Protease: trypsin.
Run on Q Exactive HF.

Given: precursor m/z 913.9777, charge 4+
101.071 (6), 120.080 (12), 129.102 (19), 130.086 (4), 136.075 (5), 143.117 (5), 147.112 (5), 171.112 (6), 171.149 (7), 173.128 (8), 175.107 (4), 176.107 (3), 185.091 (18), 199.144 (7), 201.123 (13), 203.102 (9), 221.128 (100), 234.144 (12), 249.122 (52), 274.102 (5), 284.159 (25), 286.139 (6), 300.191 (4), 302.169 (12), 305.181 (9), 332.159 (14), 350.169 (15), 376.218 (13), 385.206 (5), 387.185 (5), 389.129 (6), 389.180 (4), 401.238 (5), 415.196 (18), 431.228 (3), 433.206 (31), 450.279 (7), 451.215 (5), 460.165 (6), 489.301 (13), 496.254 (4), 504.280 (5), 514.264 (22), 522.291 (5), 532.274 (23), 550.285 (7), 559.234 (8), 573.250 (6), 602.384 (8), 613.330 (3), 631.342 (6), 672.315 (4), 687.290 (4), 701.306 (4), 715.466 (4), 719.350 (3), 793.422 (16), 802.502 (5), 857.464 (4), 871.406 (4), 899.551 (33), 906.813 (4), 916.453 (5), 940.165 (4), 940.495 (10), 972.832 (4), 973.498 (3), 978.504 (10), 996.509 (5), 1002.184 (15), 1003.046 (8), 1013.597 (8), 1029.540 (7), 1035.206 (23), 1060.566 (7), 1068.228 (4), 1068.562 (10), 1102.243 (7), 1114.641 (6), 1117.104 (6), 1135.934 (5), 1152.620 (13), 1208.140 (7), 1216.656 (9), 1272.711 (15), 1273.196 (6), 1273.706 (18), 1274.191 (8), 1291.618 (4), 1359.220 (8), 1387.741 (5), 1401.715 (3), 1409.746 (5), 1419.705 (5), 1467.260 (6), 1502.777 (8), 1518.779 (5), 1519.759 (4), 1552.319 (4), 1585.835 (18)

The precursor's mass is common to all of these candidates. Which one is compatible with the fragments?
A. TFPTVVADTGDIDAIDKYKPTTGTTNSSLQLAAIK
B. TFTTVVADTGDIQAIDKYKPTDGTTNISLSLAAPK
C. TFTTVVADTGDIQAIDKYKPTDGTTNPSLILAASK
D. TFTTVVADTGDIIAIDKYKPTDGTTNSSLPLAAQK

C, which is TFTTVVADTGDIQAIDKYKPTDGTTNPSLILAASK. A count of matched b and y ions gives 2 for A, 30 for B, 37 for C and 19 for D.

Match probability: 99%
Marked peaks:
147.112,y(1)
234.144,y(2)
305.181,y(3)
376.218,y(4)
489.301,y(5)
602.384,y(6)
715.466,y(7)
802.502,y(8)
899.551,y(9)
450.279,y(9)²⁺
1013.597,y(10)
1114.641,y(11)
1272.711,y(13)
1387.741,y(14)
1585.835,y(16)
793.422,y(16)²⁺
857.464,y(17)²⁺
1003.046,y(19)²⁺
1060.566,y(20)²⁺
1117.104,y(21)²⁺
1152.620,y(22)²⁺
1216.656,y(23)²⁺
1273.196,y(24)²⁺
1359.220,y(26)²⁺
1409.746,y(27)²⁺
940.165,y(27)³⁺
1467.260,y(28)²⁺
978.504,y(28)³⁺
1502.777,y(29)²⁺
1002.184,y(29)³⁺
1552.319,y(30)²⁺
1035.206,y(30)³⁺
1068.228,y(31)³⁺
249.122,b(2)
350.169,b(3)
451.215,b(4)
550.285,b(5)
129.102,y(1)-H2O
130.086,y(1)-NH3
1208.140,y(23)-NH3²⁺
332.159,b(3)-H2O
433.206,b(4)-H2O
532.274,b(5)-H2O
631.342,b(6)-H2O
221.128,a(2)
522.291,a(5)
143.117,int(VA-CO)
171.112,int(VA)
171.149,int(VV-CO)
173.128,int(TV-CO)
175.107,int(TT-CO)
185.091,int(PS)
199.144,int(VV)
201.123,int(TV)
203.102,int(TT)
274.102,int(DTG)
284.159,int(TTV-H2O)
286.139,int(VAD)
300.191,int(TVV)
302.169,int(TTV)
385.206,int(VVAD)
387.185,int(VADT)
389.129,int(DTGD)
401.238,int(TTVV)
573.250,int(PTDGTT)
101.071,immonium Q
120.080,immonium F
136.075,immonium Y
940.495,y(27)³⁺ iso1
1068.562,y(31)³⁺ iso1
1273.706,y(24)²⁺ iso1